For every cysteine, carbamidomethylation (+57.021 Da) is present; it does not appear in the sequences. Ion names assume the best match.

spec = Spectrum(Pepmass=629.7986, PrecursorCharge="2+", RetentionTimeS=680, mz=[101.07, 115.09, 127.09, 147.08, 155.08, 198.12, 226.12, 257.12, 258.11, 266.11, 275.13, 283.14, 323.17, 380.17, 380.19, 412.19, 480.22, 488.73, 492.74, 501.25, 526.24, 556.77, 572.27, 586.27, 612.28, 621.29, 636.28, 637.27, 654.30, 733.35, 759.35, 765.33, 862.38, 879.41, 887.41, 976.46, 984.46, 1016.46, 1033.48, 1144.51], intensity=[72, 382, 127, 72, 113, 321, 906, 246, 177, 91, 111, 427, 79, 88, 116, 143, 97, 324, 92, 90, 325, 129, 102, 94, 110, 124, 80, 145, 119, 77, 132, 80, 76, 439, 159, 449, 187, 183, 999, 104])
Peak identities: 147.08 is y(1); 275.13 is y(2); 412.19 is y(3); 526.24 is y(5); 654.30 is y(6); 879.41 is y(8); 976.46 is y(9); 488.73 is y(9)++; 1033.48 is y(10); 226.12 is b(2); 283.14 is b(3); 380.19 is b(4); 984.46 is b(10); 492.74 is b(10)++; 556.77 is b(11)++; 257.12 is y(2)-H2O; 258.11 is y(2)-NH3; 637.27 is y(6)-NH3; 765.33 is y(7)-NH3; 862.38 is y(8)-NH3; 480.22 is y(9)-NH3++; 1016.46 is y(10)-NH3; 1144.51 is y(11)-NH3; 266.11 is b(3)-NH3; 198.12 is a(2); 621.29 is precursor-NH3++; 127.09 is int. GP-CO; 155.08 is int. GP; 323.17 is int. PPQ; 380.17 is int. QGGH; 101.07 is Imm-Q
Peptide: PQGPPQQGGHQQ - 99%
Modified residues: none
Monoisotopic mass: 1257.5850 Da
Precursor mass error: -1.9 ppm
Species: Homo sapiens
Measured neutral mass: 1257.583 Da
Order taken from the database: P1-Q2, P5-Q6

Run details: organism=Homo sapiens. Swab saliva lysed in SDC buffer, digested with trypsin/LysC, cleaned on SDB-RPS StageTips; optional basic reversed-phase fractionation into 8 fractions; 100-min gradient, EASY-nLC 1000, Q Exactive HF. Recorded for this sample: material: saliva; clinical group: healthy; fraction: 6. Frag. method: HCD.